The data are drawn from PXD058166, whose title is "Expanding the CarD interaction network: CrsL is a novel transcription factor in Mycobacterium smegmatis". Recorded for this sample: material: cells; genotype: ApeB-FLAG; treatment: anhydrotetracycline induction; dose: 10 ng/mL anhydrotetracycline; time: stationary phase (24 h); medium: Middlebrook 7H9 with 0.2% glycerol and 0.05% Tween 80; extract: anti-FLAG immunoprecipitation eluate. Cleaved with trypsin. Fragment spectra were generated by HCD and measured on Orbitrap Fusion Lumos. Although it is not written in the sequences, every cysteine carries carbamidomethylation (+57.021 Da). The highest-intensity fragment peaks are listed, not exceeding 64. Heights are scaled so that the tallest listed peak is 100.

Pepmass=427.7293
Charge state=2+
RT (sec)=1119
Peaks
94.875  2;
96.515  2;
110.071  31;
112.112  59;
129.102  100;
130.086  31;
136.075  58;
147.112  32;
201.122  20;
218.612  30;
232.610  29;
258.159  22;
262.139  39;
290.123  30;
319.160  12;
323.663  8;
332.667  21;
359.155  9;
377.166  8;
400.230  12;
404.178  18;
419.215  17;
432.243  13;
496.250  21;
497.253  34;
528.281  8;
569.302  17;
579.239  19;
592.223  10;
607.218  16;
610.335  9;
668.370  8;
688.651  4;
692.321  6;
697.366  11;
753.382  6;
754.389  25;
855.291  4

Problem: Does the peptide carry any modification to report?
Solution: None to report.

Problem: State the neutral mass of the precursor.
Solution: 853.444 Da, the result of (m/z minus 1.00728) times 2.

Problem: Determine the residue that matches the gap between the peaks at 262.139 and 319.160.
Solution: It works out to 57.021, which fits glycine (G) (residue mass 57.021).

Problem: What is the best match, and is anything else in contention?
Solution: WVHIGDK
Certainty: 0.99

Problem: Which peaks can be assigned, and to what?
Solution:
  110.071 Imm-H
  129.102 y1-H2O
  130.086 y1-NH3
  147.112 y1
  258.159 a2
  262.139 y2
  319.160 y3
  419.215 precursor-NH3²⁺
  432.243 y4
  569.302 y5
  668.370 y6